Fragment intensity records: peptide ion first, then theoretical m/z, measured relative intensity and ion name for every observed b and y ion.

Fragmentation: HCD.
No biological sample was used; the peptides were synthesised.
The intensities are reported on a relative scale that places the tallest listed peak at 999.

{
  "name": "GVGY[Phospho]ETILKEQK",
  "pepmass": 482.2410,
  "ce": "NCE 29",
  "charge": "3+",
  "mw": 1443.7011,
  "data": [[147.113,70,"y1"],[157.097,160,"b2"],[214.119,10,"b3"],[275.171,80,"y2"],[323.200,10,"y5 2+"],[404.214,60,"y3"],[430.266,10,"y7 2+"],[494.787,50,"y8 2+"],[532.309,170,"y4"],[644.813,999,"y10 2+"],[645.393,170,"y5"],[758.477,90,"y6"],[859.525,100,"y7"],[988.567,50,"y8"]]
}

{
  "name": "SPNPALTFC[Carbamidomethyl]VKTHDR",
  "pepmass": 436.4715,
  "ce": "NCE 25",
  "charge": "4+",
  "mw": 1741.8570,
  "data": [[175.119,110,"y1"],[185.092,90,"b2"],[290.146,20,"y2"],[299.135,70,"b3"],[305.820,30,"y7 3+"],[328.677,20,"y5 2+"],[354.843,120,"y8 3+"],[378.212,90,"y6 2+"],[388.526,140,"y9 3+"],[396.188,160,"b4"],[426.220,20,"y10 3+"],[427.205,50,"y3"],[458.227,589,"y7 2+"],[467.225,500,"b5"],[482.250,230,"y12 3+"],[520.265,30,"y13 3+"],[528.253,140,"y4"],[531.761,739,"y8 2+"],[552.616,20,"y14 3+"],[580.309,210,"b6"],[582.285,999,"y9 2+"],[638.827,559,"y10 2+"],[656.347,130,"y5"],[674.346,60,"y11 2+"],[681.357,50,"b7"],[722.872,40,"y12 2+"],[755.416,80,"y6"],[915.447,50,"y7"],[1062.515,10,"y8"]]
}

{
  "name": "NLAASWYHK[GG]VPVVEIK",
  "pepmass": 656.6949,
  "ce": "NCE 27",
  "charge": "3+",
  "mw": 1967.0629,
  "data": [[147.113,30,"y1"],[228.134,250,"b2"],[260.197,70,"y2"],[299.171,130,"b3"],[342.718,10,"y6 2+"],[389.239,20,"y3"],[488.308,30,"y4"],[581.851,30,"y9 2+"],[663.382,40,"y10 2+"],[684.429,180,"y6"],[756.422,50,"y11 2+"],[783.497,20,"y7"],[799.938,150,"y12 2+"],[835.457,430,"y13 2+"],[870.975,999,"y14 2+"],[927.517,20,"y15 2+"],[1025.635,40,"y8"],[1162.694,30,"y9"]]
}

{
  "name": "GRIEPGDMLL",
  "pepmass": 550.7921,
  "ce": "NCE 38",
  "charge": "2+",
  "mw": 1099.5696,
  "data": [[132.102,90,"y1"],[214.130,20,"b2"],[245.186,50,"y2"],[363.182,20,"b7 2+"],[456.257,120,"b4"],[610.331,20,"b6"],[725.358,999,"b7"],[856.398,240,"b8"],[969.482,30,"b9"]]
}

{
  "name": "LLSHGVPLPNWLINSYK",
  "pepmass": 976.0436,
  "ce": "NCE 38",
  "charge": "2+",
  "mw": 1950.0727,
  "data": [[147.113,250,"y1"],[227.175,140,"b2"],[310.176,280,"y2"],[397.208,250,"y3"],[451.266,150,"b4"],[508.288,849,"b5"],[511.251,999,"y4"],[514.798,30,"b10 2+"],[607.356,709,"b6"],[607.838,100,"b11 2+"],[624.335,609,"y5"],[722.403,80,"y12 2+"],[737.419,240,"y6"],[817.493,340,"b8"],[923.499,120,"y7"],[1028.589,280,"b10"],[1037.542,40,"y8"],[1134.594,539,"y9"],[1214.668,50,"b11"],[1247.678,30,"y10"],[1327.752,90,"b12"],[1344.731,370,"y11"],[1500.821,30,"y13"]]
}

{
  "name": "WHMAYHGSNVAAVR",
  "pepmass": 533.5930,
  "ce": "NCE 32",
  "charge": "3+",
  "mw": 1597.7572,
  "data": [[175.119,220,"y1"],[274.187,40,"y2"],[324.146,759,"b2"],[345.224,170,"y3"],[413.676,110,"b6 2+"],[416.262,589,"y4"],[442.187,100,"b7 2+"],[455.186,120,"b3"],[455.746,619,"y9 2+"],[485.703,70,"b8 2+"],[515.330,220,"y5"],[526.223,70,"b4"],[537.278,200,"y10 2+"],[542.725,100,"b9 2+"],[572.797,230,"y11 2+"],[592.259,60,"b10 2+"],[627.777,40,"b11 2+"],[629.373,260,"y6"],[638.317,949,"y12 2+"],[663.296,20,"b12 2+"],[689.286,110,"b5"],[706.846,360,"y13 2+"],[716.405,330,"y7"],[773.426,999,"y8"],[826.345,10,"b6"],[910.485,160,"y9"],[1073.549,50,"y10"],[1144.586,70,"y11"]]
}

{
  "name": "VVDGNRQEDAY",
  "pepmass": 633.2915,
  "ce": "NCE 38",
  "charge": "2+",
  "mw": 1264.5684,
  "data": [[182.081,599,"y1"],[199.144,390,"b2"],[253.118,140,"y2"],[314.171,60,"b3"],[507.236,10,"b9 2+"],[542.755,20,"b10 2+"],[641.337,80,"b6"],[769.395,40,"b7"],[781.348,40,"y6"],[895.390,50,"y7"],[898.438,80,"b8"],[952.412,589,"y8"],[1013.465,500,"b9"],[1067.439,999,"y9"],[1084.502,90,"b10"],[1166.507,180,"y10"]]
}

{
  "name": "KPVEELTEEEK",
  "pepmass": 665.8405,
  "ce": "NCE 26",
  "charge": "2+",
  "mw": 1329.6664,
  "data": [[147.113,200,"y1"],[226.155,200,"b2"],[276.155,400,"y2"],[325.223,100,"b3"],[405.198,100,"y3"],[601.793,999,"y10 2+"],[635.288,100,"y5"],[877.415,100,"y7"],[926.483,100,"b8"],[1006.458,300,"y8"],[1055.526,300,"b9"],[1105.526,300,"y9"],[1184.568,200,"b10"],[1202.579,599,"y10"]]
}

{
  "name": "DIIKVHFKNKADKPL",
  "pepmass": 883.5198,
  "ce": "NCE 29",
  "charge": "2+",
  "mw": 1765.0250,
  "data": [[229.118,150,"b2"],[229.155,500,"y2"],[342.202,80,"b3"],[357.250,170,"y3"],[470.297,50,"b4"],[472.277,40,"y4"],[543.314,50,"y5"],[569.366,200,"b5"],[599.341,40,"y10 2+"],[647.885,50,"b11 2+"],[648.875,30,"y11 2+"],[671.409,30,"y6"],[705.399,180,"b12 2+"],[706.425,100,"b6"],[712.922,80,"y12 2+"],[769.446,999,"b13 2+"],[785.452,30,"y7"],[817.972,60,"b14 2+"],[853.493,70,"b7"],[913.547,60,"y8"],[981.588,50,"b8"],[1060.615,100,"y9"],[1197.674,210,"y10"],[1223.726,50,"b10"],[1294.763,50,"b11"],[1296.742,80,"y11"],[1409.790,140,"b12"],[1424.837,20,"y12"],[1537.885,130,"b13"]]
}

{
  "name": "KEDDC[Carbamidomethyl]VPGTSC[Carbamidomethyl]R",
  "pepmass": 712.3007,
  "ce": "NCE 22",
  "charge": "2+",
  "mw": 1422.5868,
  "data": [[258.145,50,"b2"],[373.172,130,"b3"],[422.182,30,"y3"],[488.199,370,"b4"],[523.229,30,"y4"],[580.251,40,"y5"],[648.229,90,"b5"],[677.304,999,"y6"],[747.298,719,"b6"],[776.372,100,"y7"],[844.351,30,"b7"],[936.403,410,"y8"],[1051.430,120,"y9"],[1166.457,150,"y10"],[1249.482,30,"b11"],[1295.499,210,"y11"]]
}

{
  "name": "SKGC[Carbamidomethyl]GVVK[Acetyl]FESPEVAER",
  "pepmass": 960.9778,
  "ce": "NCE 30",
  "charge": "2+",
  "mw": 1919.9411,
  "data": [[175.119,280,"y1"],[216.134,200,"b2"],[304.162,100,"y2"],[375.199,260,"y3"],[433.186,160,"b4"],[474.267,160,"y4"],[490.208,40,"b5"],[589.276,450,"b6"],[688.345,340,"b7"],[700.362,410,"y6"],[787.394,589,"y7"],[853.414,110,"y15 2+"],[858.450,220,"b8"],[916.437,509,"y8"],[917.462,360,"y16 2+"],[1005.519,100,"b9"],[1063.505,899,"y9"],[1134.561,110,"b10"],[1221.593,110,"b11"],[1233.611,999,"y10"],[1332.679,709,"y11"],[1431.748,40,"y12"],[1488.769,170,"y13"],[1705.821,100,"y15"]]
}

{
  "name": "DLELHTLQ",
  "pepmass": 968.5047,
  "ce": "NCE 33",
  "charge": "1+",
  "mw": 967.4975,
  "data": [[147.076,350,"y1"],[229.118,500,"b2"],[260.160,120,"y2"],[358.161,999,"b3"],[361.208,60,"y3"],[471.245,200,"b4"],[498.267,709,"y4"],[608.304,979,"b5"],[611.351,180,"y5"],[709.352,919,"b6"],[740.394,30,"y6"],[822.436,180,"b7"],[853.478,50,"y7"]]
}